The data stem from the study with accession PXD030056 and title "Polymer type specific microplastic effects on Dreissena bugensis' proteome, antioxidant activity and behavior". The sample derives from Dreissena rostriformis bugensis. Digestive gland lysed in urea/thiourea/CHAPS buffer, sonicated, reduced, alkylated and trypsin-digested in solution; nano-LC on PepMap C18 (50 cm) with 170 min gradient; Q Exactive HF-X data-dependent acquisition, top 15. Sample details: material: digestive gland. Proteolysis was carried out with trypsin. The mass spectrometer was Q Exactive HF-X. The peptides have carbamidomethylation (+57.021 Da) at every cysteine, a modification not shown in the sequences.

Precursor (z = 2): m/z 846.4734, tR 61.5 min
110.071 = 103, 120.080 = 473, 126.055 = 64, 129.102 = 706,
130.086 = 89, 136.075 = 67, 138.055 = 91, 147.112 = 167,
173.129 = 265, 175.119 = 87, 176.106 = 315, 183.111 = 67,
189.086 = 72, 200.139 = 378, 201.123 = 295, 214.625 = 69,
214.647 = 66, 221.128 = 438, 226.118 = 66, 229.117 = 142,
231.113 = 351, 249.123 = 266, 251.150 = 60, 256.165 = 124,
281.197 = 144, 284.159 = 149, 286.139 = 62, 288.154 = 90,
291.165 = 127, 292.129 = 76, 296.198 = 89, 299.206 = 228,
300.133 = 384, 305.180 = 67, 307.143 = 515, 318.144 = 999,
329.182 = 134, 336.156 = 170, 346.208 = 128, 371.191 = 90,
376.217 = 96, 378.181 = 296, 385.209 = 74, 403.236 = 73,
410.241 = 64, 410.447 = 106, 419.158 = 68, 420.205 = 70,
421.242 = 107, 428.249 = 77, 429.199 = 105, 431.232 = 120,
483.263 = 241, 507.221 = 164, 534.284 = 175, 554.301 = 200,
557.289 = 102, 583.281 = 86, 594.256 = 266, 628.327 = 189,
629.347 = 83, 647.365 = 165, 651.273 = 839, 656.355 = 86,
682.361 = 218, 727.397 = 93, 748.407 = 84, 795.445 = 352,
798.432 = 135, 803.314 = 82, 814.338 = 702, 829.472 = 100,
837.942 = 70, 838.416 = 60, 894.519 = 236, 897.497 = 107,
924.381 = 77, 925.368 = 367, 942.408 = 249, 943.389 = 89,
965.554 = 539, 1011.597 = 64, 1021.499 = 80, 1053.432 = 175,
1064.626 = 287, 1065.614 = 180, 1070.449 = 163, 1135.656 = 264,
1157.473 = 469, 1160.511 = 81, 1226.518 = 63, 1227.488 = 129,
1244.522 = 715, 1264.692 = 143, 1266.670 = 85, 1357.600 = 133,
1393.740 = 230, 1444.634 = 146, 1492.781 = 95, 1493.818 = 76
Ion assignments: 110.071 immonium H, 129.102 y1-H2O, 130.086 y1-NH3, 147.112 y1, 183.111 b2-NH3, 200.139 b2, 201.123 y2-NH3, 281.197 b3-H2O, 299.206 b3, 329.182 y3-NH3, 346.208 y3, 371.191 EAVA internal, 410.241 b4-H2O, 428.249 b4, 429.199 VEEA internal, 483.263 y4, 554.301 y5, 557.289 b5, 628.327 b6, 682.361 y6, 727.397 b7, 795.445 y7, 798.432 b8, 894.519 y8, 897.497 b9, 965.554 y9, 1064.626 y10, 1135.656 y11, 1264.692 y12, 1393.740 y13
ID: AKVEEAVAVLQAHQAK, probability 99%
Mass error: -2.6 ppm
Protein: PABC domain-containing protein (DPMN_187705, A0A9D4DR43)
Observed mass: 1690.932 Da